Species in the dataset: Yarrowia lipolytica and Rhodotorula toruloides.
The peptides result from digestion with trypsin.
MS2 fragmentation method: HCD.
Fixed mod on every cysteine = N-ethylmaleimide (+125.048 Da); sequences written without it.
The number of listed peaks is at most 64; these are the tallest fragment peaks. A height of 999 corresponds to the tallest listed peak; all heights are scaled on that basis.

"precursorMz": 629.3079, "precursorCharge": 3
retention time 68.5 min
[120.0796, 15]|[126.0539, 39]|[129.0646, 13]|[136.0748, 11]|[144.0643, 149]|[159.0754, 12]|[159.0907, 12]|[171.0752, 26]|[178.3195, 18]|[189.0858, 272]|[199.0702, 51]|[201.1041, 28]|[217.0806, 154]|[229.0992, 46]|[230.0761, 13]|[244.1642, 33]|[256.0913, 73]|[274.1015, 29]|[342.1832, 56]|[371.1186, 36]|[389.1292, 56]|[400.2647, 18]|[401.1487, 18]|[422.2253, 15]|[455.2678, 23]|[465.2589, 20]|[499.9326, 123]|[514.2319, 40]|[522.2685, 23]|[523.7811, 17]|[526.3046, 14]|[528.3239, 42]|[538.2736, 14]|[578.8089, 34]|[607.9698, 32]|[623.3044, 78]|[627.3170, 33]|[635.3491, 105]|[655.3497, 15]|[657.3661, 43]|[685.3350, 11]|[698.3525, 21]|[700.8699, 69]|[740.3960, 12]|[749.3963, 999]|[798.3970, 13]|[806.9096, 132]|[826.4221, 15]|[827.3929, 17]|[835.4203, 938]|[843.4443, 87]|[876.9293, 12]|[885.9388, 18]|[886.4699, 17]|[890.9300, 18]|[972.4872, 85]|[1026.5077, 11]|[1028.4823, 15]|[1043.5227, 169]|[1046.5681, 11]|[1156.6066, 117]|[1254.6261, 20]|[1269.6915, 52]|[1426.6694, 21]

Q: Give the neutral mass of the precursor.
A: 1884.902 Da. Working: subtract the proton mass 1.00728 from the m/z, then multiply by 3.

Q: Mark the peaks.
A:
- 244.1642: y2 +PK
- 400.2647: y3 +R
- 528.3239: y4 +Q
- 657.3661: y5 +E
- 843.4443: y6 +W
- 422.2253: y6++
- 972.4872: y7 +E
- 1043.5227: y8 +A
- 522.2685: y8++
- 1156.6066: y9 +L
- 578.8089: y9++
- 1269.6915: y10 +L
- 635.3491: y10++
- 700.8699: y11++ +M
- 749.3963: y12++ +P
- 806.9096: y13++ +D
- 538.2736: y13+++
- 835.4203: y14++ +G
- 885.9388: y15++ +T
- 217.0806: b2 +DT
- 274.1015: b3 +G
- 389.1292: b4 +D
- 826.4221: y6-NH3
- 740.3960: y12-H2O++
- 798.3970: y13-NH3++
- 199.0702: b2-H2O
- 256.0913: b3-H2O
- 371.1186: b4-H2O
- 189.0858: a2
- 623.3044: precursor-H2O+++
- 159.0754: internal TG
- 201.1041: internal PM-CO
- 229.0992: internal PM
- 342.1832: internal PML
- 401.1487: internal GDPM
- 455.2678: internal PMLL
- 526.3046: internal PMLLA
- 655.3497: internal PMLLAE
- 159.0907: immonium W

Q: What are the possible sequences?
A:
  DTGDPMLLAEWEQRPK (99%)